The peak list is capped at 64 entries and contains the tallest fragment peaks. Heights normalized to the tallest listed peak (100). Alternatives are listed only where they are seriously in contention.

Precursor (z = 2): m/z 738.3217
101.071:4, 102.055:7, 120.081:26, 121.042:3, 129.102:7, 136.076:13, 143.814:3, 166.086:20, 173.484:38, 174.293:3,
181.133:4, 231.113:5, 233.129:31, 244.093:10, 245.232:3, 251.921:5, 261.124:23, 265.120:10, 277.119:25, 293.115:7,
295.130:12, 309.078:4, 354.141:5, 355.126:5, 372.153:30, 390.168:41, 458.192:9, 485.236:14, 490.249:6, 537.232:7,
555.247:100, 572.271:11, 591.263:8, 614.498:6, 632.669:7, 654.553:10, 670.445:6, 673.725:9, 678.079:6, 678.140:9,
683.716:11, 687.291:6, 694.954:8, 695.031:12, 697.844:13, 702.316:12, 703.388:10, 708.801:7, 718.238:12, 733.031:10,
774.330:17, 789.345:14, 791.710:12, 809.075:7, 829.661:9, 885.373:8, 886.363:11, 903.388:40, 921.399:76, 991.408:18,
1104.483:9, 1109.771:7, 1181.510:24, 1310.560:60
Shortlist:
1) NEQLSDSFPYEF - 0.99
Error: +2.4 ppm
Intensity explained: 72%
Bond coverage: 10 of 11
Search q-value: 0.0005
Organism: Homo sapiens
Precursor neutral mass: 1474.629 Da
Marked peaks: 101.071 Imm-Q | 102.055 Imm-E | 120.081 Imm-F | 136.076 Imm-Y | 166.086 y1 | 233.129 int PY-CO | 244.093 b2 | 261.124 int PY | 265.120 int YE-CO | 277.119 y2-H2O | 293.115 int YE | 295.130 y2 | 354.141 b3-H2O | 355.126 b3-NH3 | 372.153 b3 | 390.168 int PYE | 458.192 y3 | 485.236 b4 | 537.232 y4-H2O | 555.247 y4 | 572.271 b5 | 687.291 b6 | 702.316 y5 | 774.330 b7 | 789.345 y6 | 886.363 y7-H2O | 903.388 b8-H2O | 921.399 b8 | 991.408 y8 | 1104.483 y9 | 1181.510 b10 | 1310.560 b11

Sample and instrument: Species of origin: Homo sapiens. Recorded for this sample: run type: fraction series; strain: SK-N-MC expressing HLA-A*02:01; material: cells; health: Ewing sarcoma; treatment: untreated; extract: HLA class I peptides (bb7.2 immunoprecipitation); fraction: 9. No protease digestion was performed before the peptides were measured. Tandem mass spectra were obtained on Orbitrap Fusion.